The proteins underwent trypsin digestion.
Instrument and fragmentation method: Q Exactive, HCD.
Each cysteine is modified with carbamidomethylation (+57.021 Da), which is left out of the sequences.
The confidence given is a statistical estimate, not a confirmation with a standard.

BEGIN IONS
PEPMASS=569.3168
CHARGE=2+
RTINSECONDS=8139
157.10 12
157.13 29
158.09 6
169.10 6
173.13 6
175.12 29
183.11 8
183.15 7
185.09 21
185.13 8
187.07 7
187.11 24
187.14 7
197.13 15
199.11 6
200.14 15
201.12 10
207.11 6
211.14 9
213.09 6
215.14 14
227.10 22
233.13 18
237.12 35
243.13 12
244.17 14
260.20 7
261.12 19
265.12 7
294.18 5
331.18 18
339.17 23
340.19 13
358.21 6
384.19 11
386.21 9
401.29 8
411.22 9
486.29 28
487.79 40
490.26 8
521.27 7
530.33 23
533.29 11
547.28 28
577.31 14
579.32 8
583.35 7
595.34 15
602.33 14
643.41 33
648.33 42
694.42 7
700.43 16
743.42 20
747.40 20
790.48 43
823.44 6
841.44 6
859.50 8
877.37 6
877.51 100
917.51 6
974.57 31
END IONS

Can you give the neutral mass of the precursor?
In daltons, 1136.619, from (m/z − 1.00728) × 2.

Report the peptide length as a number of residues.
The peptide is 9 residues long.

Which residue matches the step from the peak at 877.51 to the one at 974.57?
Spacing 97.06 -> proline (P), residue mass 97.05.

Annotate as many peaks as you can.
175.12 = y1 | 401.29 = y3 | 530.33 = y4 | 643.41 = y5 | 790.48 = y6 | 877.51 = y7 | 974.57 = y8 | 487.79 = y8^2 | 261.12 = b2 | 158.09 = y1-NH3 | 859.50 = y7-H2O | 233.13 = a2

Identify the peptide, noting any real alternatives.
YPSFLELIR
Estimated confidence: 0.99

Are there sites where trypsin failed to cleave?
None.

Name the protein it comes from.
Uncharacterized RNA pseudouridine synthase aq_554 (aq_554, O66829), residues 80 to 88.